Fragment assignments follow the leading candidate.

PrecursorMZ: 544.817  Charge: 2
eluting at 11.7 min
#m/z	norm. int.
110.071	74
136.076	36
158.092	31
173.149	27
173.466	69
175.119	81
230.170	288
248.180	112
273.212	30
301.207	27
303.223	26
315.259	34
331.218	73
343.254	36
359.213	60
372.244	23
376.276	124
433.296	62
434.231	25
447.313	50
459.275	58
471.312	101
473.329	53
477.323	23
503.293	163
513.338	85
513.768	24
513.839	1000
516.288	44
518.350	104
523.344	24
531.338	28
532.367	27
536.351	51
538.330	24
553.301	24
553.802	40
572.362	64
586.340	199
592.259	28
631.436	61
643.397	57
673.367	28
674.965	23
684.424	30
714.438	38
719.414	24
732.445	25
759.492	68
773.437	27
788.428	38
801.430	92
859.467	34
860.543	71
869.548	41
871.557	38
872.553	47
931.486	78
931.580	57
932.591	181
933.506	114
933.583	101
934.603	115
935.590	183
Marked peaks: 175.12 = y1; 503.29 = y4; 788.43 = y7; 301.21 = b1; 372.24 = b2; 471.31 = b3; 586.34 = b4; 673.37 = b5; 801.43 = b6; 158.09 = y1-NH3; 273.21 = a1; 773.44 = a6; 230.17 = tag ion
Top hit: [TMT6plex]-AAVDSQLR
Estimated confidence: secure, 99%
Monoisotopic mass: 1087.6189 Da; Share of listed intensity explained: 22%; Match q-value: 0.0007; Residues whose order the peaks leave open: none

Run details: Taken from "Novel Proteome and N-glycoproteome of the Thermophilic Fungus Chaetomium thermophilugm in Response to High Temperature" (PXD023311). Sampled organism(s): Thermochaetoides thermophila. Sample details: strain: CGMCC 3.17990; material: mycelium; medium: CCM medium; time: 3 days growth; temperature: 30, 50 and 55 °C mixed in one TMT set; fraction: 15. Proteolytic enzyme: trypsin. For these measurements the instrument was Q Exactive Plus and fragmentation was done by HCD.